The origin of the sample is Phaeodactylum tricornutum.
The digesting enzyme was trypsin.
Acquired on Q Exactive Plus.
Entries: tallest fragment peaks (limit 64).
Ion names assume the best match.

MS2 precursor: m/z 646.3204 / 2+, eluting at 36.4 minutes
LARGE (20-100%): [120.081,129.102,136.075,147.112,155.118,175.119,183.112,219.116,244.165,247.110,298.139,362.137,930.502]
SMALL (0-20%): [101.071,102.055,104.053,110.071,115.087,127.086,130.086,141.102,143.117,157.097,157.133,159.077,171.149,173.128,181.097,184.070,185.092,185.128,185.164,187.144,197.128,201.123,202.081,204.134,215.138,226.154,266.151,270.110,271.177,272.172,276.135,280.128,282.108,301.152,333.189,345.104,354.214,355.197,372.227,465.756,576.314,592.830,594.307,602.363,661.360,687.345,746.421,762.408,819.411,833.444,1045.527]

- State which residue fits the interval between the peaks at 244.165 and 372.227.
  The gap comes to 128.062. The residue that fits is glutamine (Q), residue mass 128.059.

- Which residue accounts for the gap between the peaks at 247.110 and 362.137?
  The observed gap, 115.027, agrees with the residue mass of aspartate (D), 115.027.

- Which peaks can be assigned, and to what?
  101.071  Q immonium
104.053  M immonium
120.081  F immonium
129.102  y1-H2O
130.086  y1-NH3
147.112  y1
157.097  internal PS-CO
183.112  b2-CH4SO
185.092  internal PS
219.116  a2
226.154  y2-H2O
244.165  y2
247.110  b2
276.135  internal FQ
298.139  b3-CH4SO
354.214  y3-H2O
355.197  y3-NH3
362.137  b3
372.227  y3
465.756  y9 2+
576.314  y5
746.421  y7
833.444  y8
930.502  y9
1045.527  y10

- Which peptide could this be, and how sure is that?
  M(ox)VDPSVAGFQPK
Certainty: confident

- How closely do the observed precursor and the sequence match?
  Calculation gives m/z 646.3212, hence an error of -1.2 ppm.

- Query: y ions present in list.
  y1, y2, y3, y5, y7, y8, y9 and y10.